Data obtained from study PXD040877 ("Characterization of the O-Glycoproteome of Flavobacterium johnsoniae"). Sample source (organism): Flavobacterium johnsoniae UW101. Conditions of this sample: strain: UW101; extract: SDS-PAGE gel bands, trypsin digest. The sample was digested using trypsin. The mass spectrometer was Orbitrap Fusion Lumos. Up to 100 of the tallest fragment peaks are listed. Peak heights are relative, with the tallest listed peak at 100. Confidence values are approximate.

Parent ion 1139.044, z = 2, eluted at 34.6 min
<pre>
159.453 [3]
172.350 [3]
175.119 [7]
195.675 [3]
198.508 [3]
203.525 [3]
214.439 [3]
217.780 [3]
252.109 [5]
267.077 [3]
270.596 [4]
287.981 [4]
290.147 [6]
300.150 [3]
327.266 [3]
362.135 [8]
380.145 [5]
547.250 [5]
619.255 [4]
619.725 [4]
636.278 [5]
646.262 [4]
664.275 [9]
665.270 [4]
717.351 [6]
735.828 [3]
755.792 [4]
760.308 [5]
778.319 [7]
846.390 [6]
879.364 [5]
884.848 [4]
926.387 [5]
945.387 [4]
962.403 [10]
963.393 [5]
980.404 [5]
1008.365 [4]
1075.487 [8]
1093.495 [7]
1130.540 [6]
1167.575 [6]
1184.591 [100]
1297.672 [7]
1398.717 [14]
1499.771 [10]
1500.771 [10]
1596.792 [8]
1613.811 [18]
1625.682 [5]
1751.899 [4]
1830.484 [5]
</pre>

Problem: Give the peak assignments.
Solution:
175.119	y1
290.147	y2
547.250	y4
717.351	y6
846.390	y7
1184.591	y10
1297.672	y11
1398.717	y12
1499.771	y13
1613.811	y14
380.145	b3
664.275	b5
778.319	b6
879.364	b7
980.404	b8
1093.495	b9
1167.575	y10-NH3
1596.792	y14-NH3
362.135	b3-H2O
646.262	b5-H2O
760.308	b6-H2O
962.403	b8-H2O
963.393	b8-NH3
1075.487	b9-H2O
636.278	a5
1130.540	precursor-NH3 2+
252.109	int. HN
1500.771	y13 isotope

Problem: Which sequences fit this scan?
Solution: ESYFHNTTIPQIEAVQEDR
P(correct): 99%
Runners-up: none

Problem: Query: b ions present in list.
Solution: b3, b5, b6, b7, b8 and b9.

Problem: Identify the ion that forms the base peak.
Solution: The m/z 1184.591 peak is y10, meaning the last 10 residues (PQIEAVQEDR), charge 1+.